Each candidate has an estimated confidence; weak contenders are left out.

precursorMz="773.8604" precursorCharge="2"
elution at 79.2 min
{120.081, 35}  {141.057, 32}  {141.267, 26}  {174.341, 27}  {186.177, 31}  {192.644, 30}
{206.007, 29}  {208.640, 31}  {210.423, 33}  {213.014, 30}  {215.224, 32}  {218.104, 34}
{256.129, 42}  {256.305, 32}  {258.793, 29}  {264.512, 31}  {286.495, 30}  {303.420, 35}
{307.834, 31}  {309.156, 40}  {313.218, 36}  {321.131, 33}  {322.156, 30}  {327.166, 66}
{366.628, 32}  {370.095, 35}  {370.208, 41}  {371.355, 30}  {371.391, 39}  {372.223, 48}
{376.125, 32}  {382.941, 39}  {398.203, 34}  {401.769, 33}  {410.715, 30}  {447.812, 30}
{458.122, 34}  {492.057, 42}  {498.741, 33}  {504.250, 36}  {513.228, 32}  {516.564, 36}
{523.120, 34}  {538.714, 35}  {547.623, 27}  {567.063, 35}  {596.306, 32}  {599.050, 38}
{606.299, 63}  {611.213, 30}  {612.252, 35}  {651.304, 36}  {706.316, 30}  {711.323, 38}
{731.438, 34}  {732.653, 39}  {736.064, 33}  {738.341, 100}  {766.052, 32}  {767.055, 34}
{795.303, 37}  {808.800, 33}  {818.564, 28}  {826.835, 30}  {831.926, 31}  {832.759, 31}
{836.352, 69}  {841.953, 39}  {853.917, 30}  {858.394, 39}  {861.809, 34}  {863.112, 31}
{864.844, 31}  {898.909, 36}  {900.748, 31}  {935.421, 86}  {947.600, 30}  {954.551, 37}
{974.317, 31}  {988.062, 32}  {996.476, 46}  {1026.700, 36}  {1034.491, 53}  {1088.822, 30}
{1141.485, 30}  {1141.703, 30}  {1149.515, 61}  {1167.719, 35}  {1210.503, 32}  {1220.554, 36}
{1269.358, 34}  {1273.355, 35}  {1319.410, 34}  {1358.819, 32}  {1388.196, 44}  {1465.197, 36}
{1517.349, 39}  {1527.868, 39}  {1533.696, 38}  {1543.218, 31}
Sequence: APSAADVVDDWGSTR
Confidence in the match: secure
Mods: none
Formula: C65H99N19O25
Calculated mass: 1545.7059 Da
Precursor mass error: +0.2 ppm
Matched intensity: 20%
Observed mass: 1545.706 Da
Stretches of unproven order: P2-S3, W11-R15
Ions assigned:
* 606.299 = y5
* 836.352 = y7
* 935.421 = y8
* 1034.491 = y9
* 1149.515 = y10
* 1220.554 = y11
* 738.341 = y14^2
* 256.129 = b3
* 327.166 = b4
* 398.203 = b5
* 513.228 = b6
* 309.156 = b4-H2O
* 370.208 = a5

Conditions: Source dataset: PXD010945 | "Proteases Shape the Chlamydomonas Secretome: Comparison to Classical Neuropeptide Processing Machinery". Organism(s): Chlamydomonas reinhardtii. The digestion used trypsin. Acquisition was done on Orbitrap Fusion.